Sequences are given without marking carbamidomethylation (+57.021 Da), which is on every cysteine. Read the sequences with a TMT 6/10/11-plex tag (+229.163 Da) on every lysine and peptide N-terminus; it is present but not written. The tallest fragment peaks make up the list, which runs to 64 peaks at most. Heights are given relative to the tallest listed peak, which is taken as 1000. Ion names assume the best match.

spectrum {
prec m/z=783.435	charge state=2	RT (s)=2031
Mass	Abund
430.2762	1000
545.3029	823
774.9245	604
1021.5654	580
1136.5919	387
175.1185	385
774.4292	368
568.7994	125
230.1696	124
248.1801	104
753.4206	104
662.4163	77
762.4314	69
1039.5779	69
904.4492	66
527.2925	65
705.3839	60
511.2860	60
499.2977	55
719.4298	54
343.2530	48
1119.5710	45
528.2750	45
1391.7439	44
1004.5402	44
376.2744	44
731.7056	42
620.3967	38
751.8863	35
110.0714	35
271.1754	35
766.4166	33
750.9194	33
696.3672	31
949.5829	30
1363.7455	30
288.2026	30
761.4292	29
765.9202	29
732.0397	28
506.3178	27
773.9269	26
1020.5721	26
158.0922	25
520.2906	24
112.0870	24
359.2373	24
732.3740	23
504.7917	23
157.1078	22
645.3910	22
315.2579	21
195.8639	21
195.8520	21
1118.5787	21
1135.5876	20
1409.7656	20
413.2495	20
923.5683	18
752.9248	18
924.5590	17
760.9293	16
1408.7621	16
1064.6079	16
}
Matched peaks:
ion	m/z
y1	175.12
y2	288.20
y3	359.24
y4	430.28
y5	545.30
y8	904.45
b1	343.25
b2	506.32
b3	662.42
b6	1021.57
b6²⁺	511.29
b7	1136.59
b7²⁺	568.80
b10	1391.74
y1-H2O	157.11
y1-NH3	158.09
y2-NH3	271.18
y4-NH3	413.25
y5-NH3	528.28
b3-NH3	645.39
b6-NH3	1004.54
b7-H2O	1118.58
b7-NH3	1119.57
a1	315.26
a10	1363.75
precursor-H2O²⁺	774.43
precursor-NH3²⁺	774.92
imm(R-NH3)	112.09
cleaved tag	230.17
Proposed peptide: LYRPFDN(+0.98)AALR, 0.99
Modified residues: deamidation on N7
Molecular formula: C69[13C]4H113N18[15N]O19
Explained intensity: 80%
Backbone bonds with an ion: 8 of 10
From protein: Pyruvate:ferredoxin oxidoreductase (nifJ, A0ABX6NC80)
Protein positions: 304-314
Organism: Oceanidesulfovibrio marinus
Measured neutral mass: 1564.855 Da

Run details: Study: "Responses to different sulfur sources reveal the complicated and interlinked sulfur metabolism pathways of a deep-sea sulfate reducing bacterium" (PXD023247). Organism of origin: Oceanidesulfovibrio marinus. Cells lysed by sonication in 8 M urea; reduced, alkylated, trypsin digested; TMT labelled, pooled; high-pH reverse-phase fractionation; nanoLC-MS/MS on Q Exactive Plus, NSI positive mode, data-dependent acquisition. Sample conditions: run type: fraction series; strain: CS1; material: cells. Digestion enzyme: trypsin. Instrument used: Q Exactive Plus. Fragmentation used: HCD.